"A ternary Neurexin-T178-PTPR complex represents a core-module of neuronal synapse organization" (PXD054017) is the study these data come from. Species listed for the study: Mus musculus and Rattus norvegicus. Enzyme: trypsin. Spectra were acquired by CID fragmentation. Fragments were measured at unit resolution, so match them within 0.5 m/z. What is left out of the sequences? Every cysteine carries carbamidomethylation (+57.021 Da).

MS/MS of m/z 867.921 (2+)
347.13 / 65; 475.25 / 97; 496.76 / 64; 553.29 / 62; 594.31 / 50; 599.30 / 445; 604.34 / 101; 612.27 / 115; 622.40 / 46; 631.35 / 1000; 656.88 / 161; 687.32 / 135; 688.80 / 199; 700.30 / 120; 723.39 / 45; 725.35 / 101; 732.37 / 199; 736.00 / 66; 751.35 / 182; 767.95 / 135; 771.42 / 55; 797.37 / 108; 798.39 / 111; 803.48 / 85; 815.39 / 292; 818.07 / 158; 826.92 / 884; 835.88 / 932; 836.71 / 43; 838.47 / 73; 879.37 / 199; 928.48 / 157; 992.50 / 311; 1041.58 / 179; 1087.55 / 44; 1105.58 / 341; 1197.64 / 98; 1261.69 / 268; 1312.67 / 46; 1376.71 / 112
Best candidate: EAASN[Deamidated]GVLIQM[Oxidation]EKGDR
Probability correct: 99%
Modified residues: deamidation on N5 and oxidation on M11 | Chemical formula: C70H119N21O28S | Intensity explained: 48% | Backbone bonds with an ion: 12 of 15 | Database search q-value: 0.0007 | Precursor neutral mass: 1733.827 Da | Order not fixed by the main ion series: G6-V7, G14-R16
Ion assignments: 347.13 is y3; 475.25 is y4; 496.76 is y8++; 553.29 is y9++; 604.34 is y5; 612.27 is b7-H2O; 622.40 is y11-H2O++; 631.35 is y11++; 688.80 is y12++; 725.35 is b8-H2O; 732.37 is y13++; 751.35 is y6; 767.95 is y14++; 803.48 is y15++; 838.47 is b9-H2O; 879.37 is y7; 992.50 is y8; 1087.55 is y9-H2O; 1105.58 is y9; 1261.69 is y11; 1376.71 is y12